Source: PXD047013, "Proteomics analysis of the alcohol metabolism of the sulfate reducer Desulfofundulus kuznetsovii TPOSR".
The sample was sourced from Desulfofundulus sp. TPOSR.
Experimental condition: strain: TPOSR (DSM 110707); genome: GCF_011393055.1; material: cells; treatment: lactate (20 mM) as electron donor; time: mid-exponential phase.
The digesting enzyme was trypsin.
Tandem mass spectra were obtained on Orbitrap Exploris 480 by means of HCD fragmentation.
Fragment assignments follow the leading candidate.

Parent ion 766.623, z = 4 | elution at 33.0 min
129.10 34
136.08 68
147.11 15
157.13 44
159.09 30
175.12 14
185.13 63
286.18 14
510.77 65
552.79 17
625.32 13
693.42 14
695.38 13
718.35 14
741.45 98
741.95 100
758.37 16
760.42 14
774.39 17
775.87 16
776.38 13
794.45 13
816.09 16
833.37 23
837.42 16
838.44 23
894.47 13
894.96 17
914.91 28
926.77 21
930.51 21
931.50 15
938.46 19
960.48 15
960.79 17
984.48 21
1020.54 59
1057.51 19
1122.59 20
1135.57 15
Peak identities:
147.11	y1 +K
695.38	y6
794.45	y7 +V
1020.54	y9 +PE
510.77	y9 2+
1135.57	y10 +D
625.32	y11 2+ +N
718.35	y12 2+ +W
775.87	y13 2+ +D
833.37	y14 2+ +D
914.91	y15 2+ +Y
926.77	y23 3+
185.13	b2 +IA
286.18	b3 +T
1122.59	b10
129.10	y1-H2O
552.79	b10-H2O 2+
157.13	a2
136.08	imm Y
159.09	imm W
Interpretation: IATPLRDPEEIYDDWNDPEVDKAYAK (high)
Elemental formula: C137H203N33O47
Calculated monoisotopic mass: 3062.4509 Da
Protein: Uncharacterized protein (SAMN02745219_01215, A0A1M6EJ20)